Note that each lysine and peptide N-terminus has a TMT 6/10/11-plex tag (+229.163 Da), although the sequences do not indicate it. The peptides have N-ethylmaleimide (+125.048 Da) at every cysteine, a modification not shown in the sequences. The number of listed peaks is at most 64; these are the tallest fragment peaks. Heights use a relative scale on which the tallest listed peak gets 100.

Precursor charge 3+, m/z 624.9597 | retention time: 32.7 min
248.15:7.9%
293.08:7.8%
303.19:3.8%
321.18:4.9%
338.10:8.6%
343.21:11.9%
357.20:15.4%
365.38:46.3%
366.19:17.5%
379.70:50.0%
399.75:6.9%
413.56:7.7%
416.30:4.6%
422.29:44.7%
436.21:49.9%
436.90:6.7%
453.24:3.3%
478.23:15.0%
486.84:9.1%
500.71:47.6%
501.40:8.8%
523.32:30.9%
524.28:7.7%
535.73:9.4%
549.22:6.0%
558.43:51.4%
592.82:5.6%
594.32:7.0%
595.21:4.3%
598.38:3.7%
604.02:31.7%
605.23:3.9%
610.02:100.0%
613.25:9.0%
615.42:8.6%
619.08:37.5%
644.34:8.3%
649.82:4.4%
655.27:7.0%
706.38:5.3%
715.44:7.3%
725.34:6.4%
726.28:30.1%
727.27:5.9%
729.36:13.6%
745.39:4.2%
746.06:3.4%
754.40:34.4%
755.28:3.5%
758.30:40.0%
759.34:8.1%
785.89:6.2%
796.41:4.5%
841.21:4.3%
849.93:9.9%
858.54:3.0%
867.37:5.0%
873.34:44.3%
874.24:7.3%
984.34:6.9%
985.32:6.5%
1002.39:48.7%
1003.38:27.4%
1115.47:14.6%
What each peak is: y2 at 303.19; y5++ or b3++ at 379.70; y3 at 416.30; b4++ at 436.21; b5++ at 500.71; y8++ or b6++ at 558.43; b7++ at 615.42; parent-H2O+++ at 619.08; y4 at 644.34; b8++ at 729.36; y5 or b3 at 758.30; b9++ at 785.89; b10++ at 849.93; y6 at 873.34; y6 isotope at 874.24; y7-H2O at 984.34; y7 at 1002.39; y7 isotope at 1003.38; y8 or b6 at 1115.47
Call: CHYIEDNCLQR
Reliability: 99%
Lower-ranked matches: nothing close
Elemental formula: C77[13C]4H122N21[15N]O25S2 | Protein match: ATP synthase subunit s, mitochondrial (Dmac2l, Q9CRA7) | Residues: 119-129 | Protein's organism: Mus musculus | Neutral mass: 1871.857 Da | Order not fixed by the main ion series: C1-I4, D6-N7

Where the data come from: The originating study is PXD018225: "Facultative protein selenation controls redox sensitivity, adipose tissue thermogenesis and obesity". Sample: Mus musculus. The study developed a mass spectrometric method to detect selenium incorporated into proteins in place of sulfur, focusing on thermogenic adipose tissue in mice. It examined facultative selenocysteine incorporation at cysteine sites such as UCP1 C253 and the effect of dietary selenium supplementation. Cleaved with trypsin. Which instrument and fragmentation? LTQ Orbitrap Velos and CID. Low-resolution MS/MS; allow 0.5 m/z on fragment masses.